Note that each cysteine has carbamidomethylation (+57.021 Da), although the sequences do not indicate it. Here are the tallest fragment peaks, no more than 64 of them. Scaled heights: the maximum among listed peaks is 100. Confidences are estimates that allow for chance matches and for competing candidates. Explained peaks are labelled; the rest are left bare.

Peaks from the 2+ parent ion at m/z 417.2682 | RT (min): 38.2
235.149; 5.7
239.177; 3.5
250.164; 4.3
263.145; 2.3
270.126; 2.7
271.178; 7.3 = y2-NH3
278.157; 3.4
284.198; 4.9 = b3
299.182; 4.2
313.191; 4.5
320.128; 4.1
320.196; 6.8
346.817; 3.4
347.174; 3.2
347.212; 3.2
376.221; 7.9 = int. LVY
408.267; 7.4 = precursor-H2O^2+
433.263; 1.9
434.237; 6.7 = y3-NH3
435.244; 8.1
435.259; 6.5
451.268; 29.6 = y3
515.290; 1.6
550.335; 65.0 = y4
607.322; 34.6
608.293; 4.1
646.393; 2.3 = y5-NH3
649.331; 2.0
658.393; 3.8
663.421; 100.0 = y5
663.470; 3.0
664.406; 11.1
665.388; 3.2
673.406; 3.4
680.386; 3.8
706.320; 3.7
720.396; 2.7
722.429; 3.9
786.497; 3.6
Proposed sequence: GILVYLR
Reliability: 98%
Also possible: none
PTMs: none
Chemical formula: C40H68N10O9
Error: +5.7 ppm
Bonds covered: 3 of 6
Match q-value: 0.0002
From protein: 3,4-dihydroxy-2-butanone 4-phosphate synthase (ribB, Q2YMF7)
Position in protein: 285-291
Organism: Brucella abortus
Measured neutral mass: 832.522 Da
Stretches of unproven order: G1-I2, Y5-R7

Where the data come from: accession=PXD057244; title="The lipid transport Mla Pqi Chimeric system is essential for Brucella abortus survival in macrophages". The sample originates from Brucella abortus. Sample details: material: cell lysate; extract: Strep-tag affinity pull-down of MpcA (MagStrep XT beads). Enzymatic digestion was performed using trypsin. Mass spectrometer used: timsTOF Pro.